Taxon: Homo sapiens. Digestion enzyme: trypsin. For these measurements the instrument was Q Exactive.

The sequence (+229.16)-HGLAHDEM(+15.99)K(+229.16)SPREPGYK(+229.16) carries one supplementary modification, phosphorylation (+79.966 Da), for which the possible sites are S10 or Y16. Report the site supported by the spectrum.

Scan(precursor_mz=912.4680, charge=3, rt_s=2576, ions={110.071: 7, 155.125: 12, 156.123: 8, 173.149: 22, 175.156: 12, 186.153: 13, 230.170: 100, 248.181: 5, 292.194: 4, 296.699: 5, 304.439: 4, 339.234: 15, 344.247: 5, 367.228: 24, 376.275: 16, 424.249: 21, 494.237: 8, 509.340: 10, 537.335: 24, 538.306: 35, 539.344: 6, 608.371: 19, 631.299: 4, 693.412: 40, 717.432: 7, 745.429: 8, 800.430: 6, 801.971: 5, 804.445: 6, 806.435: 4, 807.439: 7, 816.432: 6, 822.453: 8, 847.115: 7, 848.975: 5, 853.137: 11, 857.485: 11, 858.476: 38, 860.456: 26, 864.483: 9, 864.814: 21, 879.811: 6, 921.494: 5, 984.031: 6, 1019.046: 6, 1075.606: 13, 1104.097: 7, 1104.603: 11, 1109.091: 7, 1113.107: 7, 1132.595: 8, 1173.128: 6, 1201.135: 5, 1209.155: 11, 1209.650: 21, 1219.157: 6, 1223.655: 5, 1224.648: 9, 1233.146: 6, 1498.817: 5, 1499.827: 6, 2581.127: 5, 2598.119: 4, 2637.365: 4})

The site is S10, that is, (+229.16)-HGLAHDEM(+15.99)K(+229.16)S(+79.97)PREPGYK(+229.16). Ion(s) y(7)^2 at 538.306, y(4) at 693.412 and y(7) at 1075.606: match for S10, no match for Y16.

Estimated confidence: 99%
Assignments: imm. H at 110.071 | intact tag at 230.170 | a(1) at 339.234 | b(1) at 367.228 | y(1) at 376.275 | b(2) at 424.249 | a(3) at 509.340 | b(3) at 537.335 | y(7)^2 at 538.306 | b(4) at 608.371 | y(4) at 693.412 | a(5) at 717.432 | b(5) at 745.429 | y(9)^2 at 800.430 | y(5)-H2O at 804.445 | y(5) at 822.453 | b(6) at 860.456 | prec-H3PO4^3 at 879.811 | y(7) at 1075.606